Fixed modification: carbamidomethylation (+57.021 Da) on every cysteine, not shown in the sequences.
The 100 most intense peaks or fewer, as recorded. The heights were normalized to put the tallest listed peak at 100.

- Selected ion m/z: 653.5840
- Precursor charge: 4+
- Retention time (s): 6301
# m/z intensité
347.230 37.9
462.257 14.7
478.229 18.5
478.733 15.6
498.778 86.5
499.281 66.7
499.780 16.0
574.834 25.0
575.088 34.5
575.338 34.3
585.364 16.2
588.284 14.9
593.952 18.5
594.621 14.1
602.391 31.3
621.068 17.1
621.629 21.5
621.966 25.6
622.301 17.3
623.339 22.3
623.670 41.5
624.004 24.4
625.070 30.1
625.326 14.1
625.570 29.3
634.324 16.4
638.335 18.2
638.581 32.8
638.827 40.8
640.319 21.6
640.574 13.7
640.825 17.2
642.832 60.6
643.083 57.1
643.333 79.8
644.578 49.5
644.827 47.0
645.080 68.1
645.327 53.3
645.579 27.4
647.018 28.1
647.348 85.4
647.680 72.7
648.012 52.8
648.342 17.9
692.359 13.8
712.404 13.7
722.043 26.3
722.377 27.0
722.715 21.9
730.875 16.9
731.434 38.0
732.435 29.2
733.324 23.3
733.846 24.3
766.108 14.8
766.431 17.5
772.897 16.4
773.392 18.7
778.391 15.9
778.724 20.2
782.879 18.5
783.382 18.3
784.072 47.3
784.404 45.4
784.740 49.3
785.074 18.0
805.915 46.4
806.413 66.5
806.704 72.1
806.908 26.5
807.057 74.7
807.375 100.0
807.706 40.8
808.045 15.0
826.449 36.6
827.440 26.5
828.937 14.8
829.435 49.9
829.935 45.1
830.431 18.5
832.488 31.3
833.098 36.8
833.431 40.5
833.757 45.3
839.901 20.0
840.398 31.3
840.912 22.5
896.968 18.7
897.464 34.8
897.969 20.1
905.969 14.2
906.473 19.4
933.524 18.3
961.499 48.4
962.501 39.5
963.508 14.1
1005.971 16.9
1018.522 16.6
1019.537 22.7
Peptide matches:
1. [Carbamyl]-AFWDVHRPVPGCVNTTEVDIKK (55%)
2. none of these (45%)
Assigned peaks:
645.327,y11-NH3^2
784.740,y20^3 13C2
784.072,y20^3
784.404,y20^3 13C
833.431,y21^3 13C
731.434,y6
833.098,y21^3
602.391,y5
832.488,y7
840.398,b14^2 13C
625.070,y21^4
732.435,y6 13C
722.377,y19^3 13C
722.043,y19^3
722.715,y19^3 13C2
839.901,b14^2
782.879,b13^2
478.229,b7^2
593.952,b15^3
783.382,b13^2 13C
933.524,y8
785.074,y20^3 13C3
730.875,y13^2
585.364,y5-NH3
478.733,b7^2 13C
828.937,y15^2
625.326,y21^4 13C

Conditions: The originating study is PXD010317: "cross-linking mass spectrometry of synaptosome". The sample material stems from Mus musculus. Conditions of this sample: run type: fraction series; strain: C57BL/6; material: cerebellum; extract: synaptosome fraction; treatment: DSSO cross-linking; fraction: SCX fraction 18. Protein digestion was performed with trypsin. The instrument in this experiment was LTQ Orbitrap Elite; ions were fragmented by CID.